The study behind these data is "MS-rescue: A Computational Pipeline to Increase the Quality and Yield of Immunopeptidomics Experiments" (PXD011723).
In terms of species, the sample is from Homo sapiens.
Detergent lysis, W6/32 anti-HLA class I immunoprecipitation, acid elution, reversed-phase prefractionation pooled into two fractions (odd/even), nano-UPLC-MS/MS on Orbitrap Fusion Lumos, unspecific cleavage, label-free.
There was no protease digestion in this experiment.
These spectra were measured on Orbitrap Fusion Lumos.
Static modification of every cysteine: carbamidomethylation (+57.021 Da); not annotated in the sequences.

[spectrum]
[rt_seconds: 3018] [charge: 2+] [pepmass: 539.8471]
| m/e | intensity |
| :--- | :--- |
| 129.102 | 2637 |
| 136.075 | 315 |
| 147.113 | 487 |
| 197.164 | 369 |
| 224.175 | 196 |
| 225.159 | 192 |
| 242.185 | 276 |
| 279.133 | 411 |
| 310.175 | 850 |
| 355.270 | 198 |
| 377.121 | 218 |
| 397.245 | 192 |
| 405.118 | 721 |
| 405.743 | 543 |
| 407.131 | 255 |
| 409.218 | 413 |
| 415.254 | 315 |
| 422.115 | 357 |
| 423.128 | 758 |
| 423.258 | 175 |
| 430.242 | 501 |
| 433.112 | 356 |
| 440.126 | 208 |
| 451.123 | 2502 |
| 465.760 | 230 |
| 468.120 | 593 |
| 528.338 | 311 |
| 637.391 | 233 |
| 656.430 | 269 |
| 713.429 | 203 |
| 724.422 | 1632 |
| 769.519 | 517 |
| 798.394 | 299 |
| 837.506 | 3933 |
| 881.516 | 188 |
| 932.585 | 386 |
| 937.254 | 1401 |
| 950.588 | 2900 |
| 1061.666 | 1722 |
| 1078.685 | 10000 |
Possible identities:
- KLISTLIYK (99%)
Mods: none
Calculated monoisotopic mass: 1077.6798 Da
Error: -0.1 ppm
Cleavages seen: 7 of 8
Organism: Homo sapiens
Order taken from the database: T5-L6
What each peak is: parent (1078.685); y7 (837.506); y8 (950.588); y1-H2O (129.102); y6 (724.422); y2 (310.175); b7 (769.519); y1 (147.113); b8 (932.585); Y immonium (136.075); internal-LIST (415.254); b2 (242.185); b6 (656.430); y5 (637.391); b3 (355.270); b2-H2O (224.175); b2-NH3 (225.159); y3 (423.258)